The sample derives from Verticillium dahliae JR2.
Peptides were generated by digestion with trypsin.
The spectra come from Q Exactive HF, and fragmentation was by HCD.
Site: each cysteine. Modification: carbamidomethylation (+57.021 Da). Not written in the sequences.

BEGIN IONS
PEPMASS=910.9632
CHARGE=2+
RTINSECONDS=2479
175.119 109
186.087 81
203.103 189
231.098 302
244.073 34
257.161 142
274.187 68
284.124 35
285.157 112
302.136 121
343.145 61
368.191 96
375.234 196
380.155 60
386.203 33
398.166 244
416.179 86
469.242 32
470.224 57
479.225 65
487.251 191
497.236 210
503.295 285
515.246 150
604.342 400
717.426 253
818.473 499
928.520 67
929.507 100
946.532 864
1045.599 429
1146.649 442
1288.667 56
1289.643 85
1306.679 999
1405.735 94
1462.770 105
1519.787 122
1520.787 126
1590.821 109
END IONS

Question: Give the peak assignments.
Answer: 175.119 (y1), 274.187 (y2), 375.234 (y3), 503.295 (y5), 604.342 (y6), 717.426 (y7), 818.473 (y8), 946.532 (y9), 1045.599 (y10), 1146.649 (y11), 1306.679 (y12), 1405.735 (y13), 1462.770 (y14), 1519.787 (y15), 1590.821 (y16), 231.098 (b2), 302.136 (b3), 416.179 (b5), 515.246 (b6), 257.161 (y2-NH3), 928.520 (y9-H2O), 929.507 (y9-NH3), 1288.667 (y12-H2O), 1289.643 (y12-NH3), 284.124 (b3-H2O), 398.166 (b5-H2O), 497.236 (b6-H2O), 203.103 (a2), 487.251 (a6), 186.087 (AGG internal), 285.157 (AGGV internal), 1520.787 (y15 isotope)

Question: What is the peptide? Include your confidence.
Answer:
1. TEAGGVCTVQTLTGATVR: 99%

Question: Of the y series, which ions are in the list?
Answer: y1, y2, y3, y5, y6, y7, y8, y9, y10, y11, y12, y13, y14, y15 and y16.

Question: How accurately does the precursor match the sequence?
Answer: +1.1 ppm, based on a calculated m/z of 910.9622.

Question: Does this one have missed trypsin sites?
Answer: There are none.

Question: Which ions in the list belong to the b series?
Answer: b2, b3, b5 and b6.